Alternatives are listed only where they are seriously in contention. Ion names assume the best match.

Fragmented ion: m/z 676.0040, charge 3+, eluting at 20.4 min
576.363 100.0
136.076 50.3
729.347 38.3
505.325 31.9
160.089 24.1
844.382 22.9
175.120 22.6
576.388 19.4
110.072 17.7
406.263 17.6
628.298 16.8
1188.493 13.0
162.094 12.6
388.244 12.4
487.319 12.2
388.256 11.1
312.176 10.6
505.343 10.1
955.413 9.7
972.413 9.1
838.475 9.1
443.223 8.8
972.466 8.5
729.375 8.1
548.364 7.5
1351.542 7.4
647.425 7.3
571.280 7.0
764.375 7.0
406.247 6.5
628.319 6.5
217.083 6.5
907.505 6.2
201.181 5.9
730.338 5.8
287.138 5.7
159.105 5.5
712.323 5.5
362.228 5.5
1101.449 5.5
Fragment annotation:
110.07: imm H
136.08: imm Y
175.12: y(1)
217.08: internal SE
312.18: y(2)
406.26: b(1)
443.22: y(3)
487.32: b(2)-H2O
505.33: b(2)
548.36: a(3)
571.28: y(4)
576.36: b(3)
628.30: y(5)
712.32: y(6)-NH3
729.35: y(6)
844.38: y(7)
907.51: b(6)-H2O
955.41: y(8)-NH3
972.41: y(8)
1188.49: y(10)
Putative peptide: [iTRAQ8plex]-TVAVYSEQDTGQMHR
Est. probability: 99%
PTMs: an iTRAQ 8-plex tag on the N-terminus; Monoisotopic mass: 2024.9892 Da; Intensity explained: 69%; Cleavages seen: 12 of 14; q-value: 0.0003; Observed mass: 2024.990 Da

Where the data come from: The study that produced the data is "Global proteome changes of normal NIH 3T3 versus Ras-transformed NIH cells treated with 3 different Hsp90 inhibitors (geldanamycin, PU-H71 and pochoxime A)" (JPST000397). Material from Mus musculus was analysed. Recorded for this sample: material: cultured fibroblast cells; time: 24 h treatment; medium: DMEM with 10% fetal bovine serum; mixed in run: normal NIH-3T3 and Ras-transformed NIH-3T3 cells treated with vehicle (DMSO), geldanamycin, PU-H71 or pochoxime A. The digestion used trypsin. MS/MS acquired on TripleTOF 5600.